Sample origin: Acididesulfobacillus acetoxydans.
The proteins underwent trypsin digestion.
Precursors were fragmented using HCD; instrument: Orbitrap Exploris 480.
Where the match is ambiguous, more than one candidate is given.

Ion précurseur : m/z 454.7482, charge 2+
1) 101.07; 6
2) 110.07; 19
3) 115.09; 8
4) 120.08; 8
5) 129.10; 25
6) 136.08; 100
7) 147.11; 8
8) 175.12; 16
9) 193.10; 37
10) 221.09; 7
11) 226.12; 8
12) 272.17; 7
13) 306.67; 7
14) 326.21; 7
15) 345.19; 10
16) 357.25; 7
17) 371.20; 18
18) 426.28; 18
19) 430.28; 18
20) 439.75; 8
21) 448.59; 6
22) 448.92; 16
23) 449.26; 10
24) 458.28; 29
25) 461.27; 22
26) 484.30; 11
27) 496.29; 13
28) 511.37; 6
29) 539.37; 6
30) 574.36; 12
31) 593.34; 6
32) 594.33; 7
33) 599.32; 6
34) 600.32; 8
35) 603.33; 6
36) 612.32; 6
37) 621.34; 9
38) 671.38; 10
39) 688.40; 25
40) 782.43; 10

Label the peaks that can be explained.
| m/z | ion |
|---|---|
| 147.11 | y1 +K |
| 461.27 | y5 |
| 574.36 | y6 +L |
| 688.40 | y7 +N |
| 221.09 | b2 +GY |
| 129.10 | y1-H2O |
| 671.38 | y7-NH3 |
| 193.10 | a2 |
| 136.08 | Imm-Y |

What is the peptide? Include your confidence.
GYNLGGSLK, confident, 99%
Probably mixed in: RSTIYPQMVGHTIAVHDGRK (5+), giving b3 345.19, b4 458.28, y5 612.32, b5 621.34, y7 782.43